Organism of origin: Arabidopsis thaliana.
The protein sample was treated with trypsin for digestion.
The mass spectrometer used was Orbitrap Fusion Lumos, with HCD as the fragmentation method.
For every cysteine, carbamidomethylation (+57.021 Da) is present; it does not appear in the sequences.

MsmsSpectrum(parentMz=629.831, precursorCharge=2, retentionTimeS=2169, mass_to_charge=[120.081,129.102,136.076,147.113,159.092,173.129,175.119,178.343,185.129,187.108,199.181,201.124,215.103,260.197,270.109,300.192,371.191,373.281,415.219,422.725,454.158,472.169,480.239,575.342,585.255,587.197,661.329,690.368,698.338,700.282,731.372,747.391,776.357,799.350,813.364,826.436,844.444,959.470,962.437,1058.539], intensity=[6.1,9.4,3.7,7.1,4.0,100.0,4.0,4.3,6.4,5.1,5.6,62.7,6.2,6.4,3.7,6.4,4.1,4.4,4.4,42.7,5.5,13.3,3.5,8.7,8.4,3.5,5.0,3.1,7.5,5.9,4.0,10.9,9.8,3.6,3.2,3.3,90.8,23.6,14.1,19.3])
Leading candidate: SIVDPGDSDIIK
Reliability: 99%
Mods: none
Matched intensity: 82%
Bonds covered: 9 of 11
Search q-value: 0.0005
Peak annotations:
129.102 → y1-H2O
147.113 → y1
173.129 → a2
187.108 → int(VD-CO)
201.124 → b2
215.103 → int(VD)
260.197 → y2
270.109 → int(DPG)
300.192 → b3
373.281 → y3
415.219 → b4
422.725 → y8++
472.169 → int(PGDSD)
480.239 → y9++
575.342 → y5
585.255 → int(PGDSDI)
690.368 → y6
747.391 → y7
826.436 → y8-H2O
844.444 → y8
959.470 → y9
1058.539 → y10